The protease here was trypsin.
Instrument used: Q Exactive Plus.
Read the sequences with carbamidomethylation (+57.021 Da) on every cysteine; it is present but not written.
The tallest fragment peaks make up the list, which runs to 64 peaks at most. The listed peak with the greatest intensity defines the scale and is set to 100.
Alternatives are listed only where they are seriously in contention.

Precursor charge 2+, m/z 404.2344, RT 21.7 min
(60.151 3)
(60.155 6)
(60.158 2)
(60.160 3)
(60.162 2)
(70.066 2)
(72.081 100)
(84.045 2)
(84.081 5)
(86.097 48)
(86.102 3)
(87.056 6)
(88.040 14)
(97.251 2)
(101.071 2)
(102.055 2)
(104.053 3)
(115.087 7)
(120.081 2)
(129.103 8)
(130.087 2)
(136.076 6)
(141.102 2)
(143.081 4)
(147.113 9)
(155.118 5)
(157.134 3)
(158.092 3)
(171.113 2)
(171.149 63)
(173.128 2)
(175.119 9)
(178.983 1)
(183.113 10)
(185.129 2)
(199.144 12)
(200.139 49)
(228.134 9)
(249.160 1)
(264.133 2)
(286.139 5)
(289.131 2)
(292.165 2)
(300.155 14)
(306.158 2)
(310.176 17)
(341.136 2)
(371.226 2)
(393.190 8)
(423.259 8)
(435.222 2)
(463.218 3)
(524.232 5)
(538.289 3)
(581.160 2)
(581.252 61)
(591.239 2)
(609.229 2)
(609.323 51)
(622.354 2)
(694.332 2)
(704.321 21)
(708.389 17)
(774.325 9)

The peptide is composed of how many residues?
Residues: 7.

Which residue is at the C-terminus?
Lysine (K).

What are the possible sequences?
VVADLYK, 99%

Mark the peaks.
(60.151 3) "?"
(60.155 6) "?"
(60.158 2) "?"
(60.160 3) "?"
(60.162 2) "?"
(70.066 2) "?"
(72.081 100) "Imm-V"
(84.045 2) "?"
(84.081 5) "Imm-K-NH3"
(86.097 48) "Imm-L/I"
(86.102 3) "?"
(87.056 6) "?"
(88.040 14) "Imm-D"
(97.251 2) "?"
(101.071 2) "?"
(102.055 2) "?"
(104.053 3) "?"
(115.087 7) "?"
(120.081 2) "?"
(129.103 8) "y1-H2O"
(130.087 2) "y1-NH3"
(136.076 6) "Imm-Y"
(141.102 2) "?"
(143.081 4) "?"
(147.113 9) "y1"
(155.118 5) "?"
(157.134 3) "?"
(158.092 3) "?"
(171.113 2) "VA internal"
(171.149 63) "a2"
(173.128 2) "?"
(175.119 9) "?"
(178.983 1) "?"
(183.113 10) "?"
(185.129 2) "?"
(199.144 12) "b2"
(200.139 49) "?"
(228.134 9) "?"
(249.160 1) "?"
(264.133 2) "?"
(286.139 5) "VAD internal"
(289.131 2) "?"
(292.165 2) "y2-H2O"
(300.155 14) "ADL internal"
(306.158 2) "?"
(310.176 17) "y2"
(341.136 2) "?"
(371.226 2) "?"
(393.190 8) "?"
(423.259 8) "y3"
(435.222 2) "?"
(463.218 3) "ADLY internal"
(524.232 5) "?"
(538.289 3) "y4"
(581.160 2) "?"
(581.252 61) "?"
(591.239 2) "?"
(609.229 2) "?"
(609.323 51) "y5"
(622.354 2) "?"
(694.332 2) "?"
(704.321 21) "?"
(708.389 17) "y6"
(774.325 9) "?"

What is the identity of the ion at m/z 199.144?
m/z 199.144 corresponds to b2, i.e. the first 2 residues (VV), charge 1+.

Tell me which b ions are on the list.
b2.